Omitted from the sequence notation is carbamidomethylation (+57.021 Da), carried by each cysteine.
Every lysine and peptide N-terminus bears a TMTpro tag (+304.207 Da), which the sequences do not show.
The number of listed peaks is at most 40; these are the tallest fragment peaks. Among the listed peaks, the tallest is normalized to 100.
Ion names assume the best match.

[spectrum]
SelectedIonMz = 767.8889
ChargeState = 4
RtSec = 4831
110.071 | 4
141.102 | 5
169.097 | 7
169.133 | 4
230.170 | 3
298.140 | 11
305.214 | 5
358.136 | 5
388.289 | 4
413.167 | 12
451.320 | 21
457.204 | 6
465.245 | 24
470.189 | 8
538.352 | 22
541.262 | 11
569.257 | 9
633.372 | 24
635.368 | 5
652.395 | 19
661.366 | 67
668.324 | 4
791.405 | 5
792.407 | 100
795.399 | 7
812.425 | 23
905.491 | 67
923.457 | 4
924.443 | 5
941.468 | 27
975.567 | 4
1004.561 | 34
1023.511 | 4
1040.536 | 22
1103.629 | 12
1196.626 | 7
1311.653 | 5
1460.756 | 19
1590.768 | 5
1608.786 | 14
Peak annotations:
y1+ 451.32
y2+ 538.35
y3+ 652.40
y4+ 812.43
y5+ 941.47
y6+ 1040.54
y8+ 1196.63
y9+ 1311.65
y12+ 1608.79
b1+ 465.25
b3+ 661.37
b4+ 792.41
b5+ 905.49
b6+ 1004.56
b7+ 1103.63
b11+ 1460.76
y3-NH3+ 635.37
y4-NH3+ 795.40
y5-H2O+ 923.46
y5-NH3+ 924.44
y6-NH3+ 1023.51
y12-H2O+ 1590.77
a3+ 633.37
internal-AP-CO 141.10
internal-AP 169.10
internal-PAE 298.14
internal-GDNA 358.14
internal-PAED 413.17
internal-PAEDG 470.19
internal-PAEDGV 569.26
tag ion 305.21
Best match: CPVMLVVGDNAPAEDGVVECNSK
Estimated confidence: very high
Lower-ranked matches: none
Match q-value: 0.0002
Species: Rattus norvegicus
Order not shown by the fragments: P2-V3, G8-A11, P12-E14, G16-V17

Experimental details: organism=Rattus norvegicus. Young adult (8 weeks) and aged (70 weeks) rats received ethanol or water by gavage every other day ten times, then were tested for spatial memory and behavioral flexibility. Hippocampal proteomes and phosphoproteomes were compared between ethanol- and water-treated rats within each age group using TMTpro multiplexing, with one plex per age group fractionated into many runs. The protein sample was treated with trypsin for digestion. Data acquired on Q Exactive HF.